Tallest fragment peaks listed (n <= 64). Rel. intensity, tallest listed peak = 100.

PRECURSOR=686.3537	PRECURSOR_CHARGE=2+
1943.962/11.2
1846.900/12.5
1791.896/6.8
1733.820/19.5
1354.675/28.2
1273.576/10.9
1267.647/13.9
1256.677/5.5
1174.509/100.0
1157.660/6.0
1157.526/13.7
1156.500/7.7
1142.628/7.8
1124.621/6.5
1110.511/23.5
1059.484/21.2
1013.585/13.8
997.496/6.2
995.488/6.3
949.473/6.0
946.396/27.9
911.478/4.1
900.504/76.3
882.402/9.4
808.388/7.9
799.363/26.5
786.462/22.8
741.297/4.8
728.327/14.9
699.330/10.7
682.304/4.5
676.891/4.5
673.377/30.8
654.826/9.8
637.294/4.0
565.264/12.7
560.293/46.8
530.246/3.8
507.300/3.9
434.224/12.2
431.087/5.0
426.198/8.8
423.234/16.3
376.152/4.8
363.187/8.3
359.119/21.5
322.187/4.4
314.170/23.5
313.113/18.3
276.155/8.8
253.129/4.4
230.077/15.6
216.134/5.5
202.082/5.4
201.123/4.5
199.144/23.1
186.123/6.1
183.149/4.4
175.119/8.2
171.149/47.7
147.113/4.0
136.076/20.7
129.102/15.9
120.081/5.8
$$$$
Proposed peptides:
1. DNT[Formyl]INLIHTFR - 0.90
Modifications: formylation on T3
Chemical formula: C60H94N18O19
Calculated monoisotopic mass: 1370.6943 Da
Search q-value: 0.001
Species: Mus musculus
Peaks accounted for: 900.50 = y7, 560.29 = y4, 673.38 = y5, 786.46 = y6, 359.12 = b3, 423.23 = y3, 230.08 = b2, 1013.59 = y8, 699.33 = b6, 175.12 = y1, 1142.63 = y9, 1124.62 = y9-H2O, 949.47 = b8, 120.08 = imm. F, 1256.68 = y10, 202.08 = a2, 682.30 = b6-NH3, 322.19 = y2, 507.30 = y8 2+

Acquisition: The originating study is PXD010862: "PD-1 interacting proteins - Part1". This one is from Mus musculus. Conditions of this sample: material: CD4+ effector T cells; extract: Strep-Tactin affinity purification of PD-1 complexes. Cleavage enzyme: trypsin. The instrument was Orbitrap Fusion Lumos. Charge deconvolution was applied to those fragments whose charge was readable.